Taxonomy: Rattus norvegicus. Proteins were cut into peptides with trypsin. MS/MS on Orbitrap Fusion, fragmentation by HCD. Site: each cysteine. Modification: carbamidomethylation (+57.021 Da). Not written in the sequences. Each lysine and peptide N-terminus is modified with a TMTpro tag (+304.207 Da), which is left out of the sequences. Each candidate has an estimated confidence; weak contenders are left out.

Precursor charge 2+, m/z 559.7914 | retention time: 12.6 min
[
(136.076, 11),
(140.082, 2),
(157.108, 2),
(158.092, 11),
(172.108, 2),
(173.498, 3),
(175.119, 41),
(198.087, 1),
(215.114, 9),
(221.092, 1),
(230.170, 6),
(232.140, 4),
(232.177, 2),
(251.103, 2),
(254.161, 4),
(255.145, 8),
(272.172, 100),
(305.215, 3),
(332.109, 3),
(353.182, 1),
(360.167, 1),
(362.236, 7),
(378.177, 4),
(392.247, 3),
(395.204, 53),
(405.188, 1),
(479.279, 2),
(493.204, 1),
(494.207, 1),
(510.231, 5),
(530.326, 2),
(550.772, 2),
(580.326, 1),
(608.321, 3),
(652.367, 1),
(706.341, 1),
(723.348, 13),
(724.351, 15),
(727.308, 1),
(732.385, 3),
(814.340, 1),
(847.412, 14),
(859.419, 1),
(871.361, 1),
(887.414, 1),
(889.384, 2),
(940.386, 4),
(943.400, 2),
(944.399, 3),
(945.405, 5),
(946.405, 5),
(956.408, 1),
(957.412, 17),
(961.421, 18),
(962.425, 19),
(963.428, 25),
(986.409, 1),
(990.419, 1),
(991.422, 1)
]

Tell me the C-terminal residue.
R = arginine.

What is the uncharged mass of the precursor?
Neutral mass: 1117.568 Da; formula: (m/z − 1.00728) × 2.

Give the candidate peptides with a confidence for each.
GPASDDPR
Confidence in the match: 95%

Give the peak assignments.
272.17 y2; 175.12 y1; 847.41 b6; 158.09 y1-NH3; 255.15 y2-NH3; 362.24 b1; 254.16 y2-H2O; 305.22 tag ion; 732.39 b5; 157.11 y1-H2O; 530.33 b3

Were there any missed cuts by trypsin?
Count: 0.

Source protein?
Protein kinase C beta type (Prkcb, P68403), residues 92 to 99.

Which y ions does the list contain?
y1 and y2.